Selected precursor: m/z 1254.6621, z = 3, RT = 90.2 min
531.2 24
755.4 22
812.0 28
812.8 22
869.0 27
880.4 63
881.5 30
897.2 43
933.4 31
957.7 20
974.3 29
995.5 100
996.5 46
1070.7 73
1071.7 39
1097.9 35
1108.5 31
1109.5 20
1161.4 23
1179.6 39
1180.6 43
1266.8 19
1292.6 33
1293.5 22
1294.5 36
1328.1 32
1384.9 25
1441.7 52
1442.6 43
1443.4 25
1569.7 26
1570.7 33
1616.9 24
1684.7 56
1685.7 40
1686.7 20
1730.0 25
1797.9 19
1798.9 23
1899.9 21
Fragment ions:
531.2 → y4+
880.4 → y7+ +FSD
995.5 → y8+ +D
1108.5 → y9+ +I
1179.6 → y10+ +A
1294.5 → y11+ +D
1441.7 → y12+ +F
1569.7 → y13+ +Q
1684.7 → y14+ +D
1797.9 → y15+ +L
957.7 → b3+ +(+304.21)-GYK(+304.21)
1266.8 → b6+ +IPV
755.4 → b8++ +IE
812.0 → b9++ +N
869.0 → b10++ +L
897.2 → b11++ +G
1161.4 → b16++
1292.6 → b18++ +FD
1328.1 → b19++ +A
974.3 → b13-H2O++
1070.7 → b4+ or y19++
881.5 → y7+ isotope
996.5 → y8+ isotope
1109.5 → y9+ isotope
1442.6 → y12+ isotope
1685.7 → y14+ isotope
1798.9 → y15+ isotope
Call: (+304.21)-GYK(+304.21)IPVIENLGATLDQFDAIDFSDNEIR
How sure: 0.99
Modifications: an iTRAQ 8-plex tag on the N-terminus and an iTRAQ 8-plex tag on K3 | Molecular formula: C155[13C]14H265N41[15N]2O53 | Theoretical neutral mass: 3760.9773 Da | Error: -3.4 ppm | Bond coverage: 16 of 27 | Measured neutral mass: 3760.964 Da | Residues the ladder does not order: G1-K3, I4-V6, I7-E8, A12-T13, F22-D24, N25-R28

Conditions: In terms of species, the sample is from Rattus rattus. The sample: material: INS-1E insulinoma cells; strain: INS-1E. The digest was prepared with trypsin. Precursors were fragmented using CID; instrument: LTQ Orbitrap Velos. MS2 resolution: low (0.5 m/z tolerance).